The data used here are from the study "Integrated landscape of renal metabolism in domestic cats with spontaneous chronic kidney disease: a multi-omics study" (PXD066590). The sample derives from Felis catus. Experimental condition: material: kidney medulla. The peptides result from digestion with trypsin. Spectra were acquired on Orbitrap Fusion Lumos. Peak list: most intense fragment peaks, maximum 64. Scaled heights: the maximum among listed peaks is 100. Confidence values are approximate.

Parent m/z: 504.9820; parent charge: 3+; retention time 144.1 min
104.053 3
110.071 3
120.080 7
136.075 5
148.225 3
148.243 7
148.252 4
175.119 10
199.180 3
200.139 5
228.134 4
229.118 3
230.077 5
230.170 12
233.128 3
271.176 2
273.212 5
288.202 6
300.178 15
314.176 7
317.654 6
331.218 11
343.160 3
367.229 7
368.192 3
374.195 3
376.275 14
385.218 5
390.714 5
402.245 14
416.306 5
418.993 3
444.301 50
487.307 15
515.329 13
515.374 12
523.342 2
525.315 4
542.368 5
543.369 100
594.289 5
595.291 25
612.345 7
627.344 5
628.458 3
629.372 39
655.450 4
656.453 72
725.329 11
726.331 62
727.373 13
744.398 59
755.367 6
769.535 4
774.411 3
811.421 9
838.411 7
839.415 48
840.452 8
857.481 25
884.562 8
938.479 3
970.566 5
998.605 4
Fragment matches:
m/z 175.12: y1
m/z 288.20: y2
m/z 402.25: y3
m/z 515.33: y4
m/z 629.37: y5
m/z 744.40: y6
m/z 857.48: y7
m/z 970.57: y8
m/z 331.22: b1
m/z 444.30: b2
m/z 543.37: b3
m/z 656.45: b4
m/z 769.54: b5
m/z 884.56: b6
m/z 998.61: b7
m/z 271.18: y2-NH3
m/z 385.22: y3-NH3
m/z 612.35: y5-NH3
m/z 727.37: y6-NH3
m/z 840.45: y7-NH3
m/z 416.31: a2
m/z 515.37: a3
m/z 628.46: a4
m/z 200.14: internal NL-CO
m/z 228.13: internal NL
m/z 229.12: internal LD
m/z 230.08: internal DN
m/z 343.16: internal LDN
m/z 230.17: cleaved tag
Candidate: (tmt)-TLVLLDNLNLR
Probability: 99%
Modifications: a TMT 6/10/11-plex tag on the N-terminus
Theoretical neutral mass: 1511.9238 Da
Explained intensity: 61%
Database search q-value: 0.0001
From protein: Dolichyl-diphosphooligosaccharide--protein glycosyltransferase 48 kDa subunit (DDOST, A0ABI7ZZP4)